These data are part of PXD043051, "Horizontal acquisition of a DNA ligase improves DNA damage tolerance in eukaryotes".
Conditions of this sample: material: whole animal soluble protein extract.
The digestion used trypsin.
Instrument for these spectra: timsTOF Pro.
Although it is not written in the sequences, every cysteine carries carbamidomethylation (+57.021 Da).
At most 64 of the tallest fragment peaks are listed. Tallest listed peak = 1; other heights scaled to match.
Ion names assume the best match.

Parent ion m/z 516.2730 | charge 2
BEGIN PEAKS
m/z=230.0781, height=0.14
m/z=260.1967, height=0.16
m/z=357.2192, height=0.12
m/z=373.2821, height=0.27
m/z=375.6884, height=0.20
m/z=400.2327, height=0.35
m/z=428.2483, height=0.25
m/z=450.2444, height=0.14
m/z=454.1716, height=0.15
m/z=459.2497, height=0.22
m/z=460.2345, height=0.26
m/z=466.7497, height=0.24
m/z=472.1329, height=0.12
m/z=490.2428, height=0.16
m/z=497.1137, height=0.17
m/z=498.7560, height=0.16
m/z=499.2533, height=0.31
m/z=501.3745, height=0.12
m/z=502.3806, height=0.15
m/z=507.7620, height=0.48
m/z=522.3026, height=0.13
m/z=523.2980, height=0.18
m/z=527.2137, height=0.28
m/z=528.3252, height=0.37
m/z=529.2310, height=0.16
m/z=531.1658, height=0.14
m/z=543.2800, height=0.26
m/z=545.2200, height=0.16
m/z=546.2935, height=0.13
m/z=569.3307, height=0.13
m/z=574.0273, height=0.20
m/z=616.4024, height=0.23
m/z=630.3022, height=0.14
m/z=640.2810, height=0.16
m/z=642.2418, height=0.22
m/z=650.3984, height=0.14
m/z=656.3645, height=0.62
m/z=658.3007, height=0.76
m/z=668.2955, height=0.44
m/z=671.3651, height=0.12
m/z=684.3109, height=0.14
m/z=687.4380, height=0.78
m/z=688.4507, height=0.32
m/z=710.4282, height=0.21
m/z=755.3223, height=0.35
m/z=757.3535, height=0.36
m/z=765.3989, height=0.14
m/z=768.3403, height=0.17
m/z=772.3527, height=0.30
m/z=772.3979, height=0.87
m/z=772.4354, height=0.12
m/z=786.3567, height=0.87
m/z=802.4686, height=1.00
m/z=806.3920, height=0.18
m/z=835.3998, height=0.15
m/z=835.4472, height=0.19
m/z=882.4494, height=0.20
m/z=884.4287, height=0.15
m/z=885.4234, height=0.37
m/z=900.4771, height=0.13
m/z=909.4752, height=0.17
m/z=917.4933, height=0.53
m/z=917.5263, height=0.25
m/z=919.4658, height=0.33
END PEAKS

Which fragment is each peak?
802.4686: y7; 687.4380: y6; 917.4933: y8; 507.7620: precursor-NH3^2; 885.4234: b8; 755.3223: b7-NH3; 772.3527: b7; 373.2821: y3; 428.2483: int(ADKL); 616.4024: y5; 642.2418: b6-NH3; 459.2497: y8^2; 260.1967: y2; 230.0781: b2; 531.1658: b5; 450.2444: y8-H2O^2; 900.4771: y8-NH3; 501.3745: y4

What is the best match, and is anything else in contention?
NDDADKLIK (confident, 99%)

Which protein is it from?
Dynein beta chain, ciliary (EDS130_LOCUS5098, A0A813T3S5, Adineta ricciae), residues 3168 to 3176 (not unique: other genes encoding it, 8).

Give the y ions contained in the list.
y2, y3, y4, y5, y6, y7 and y8.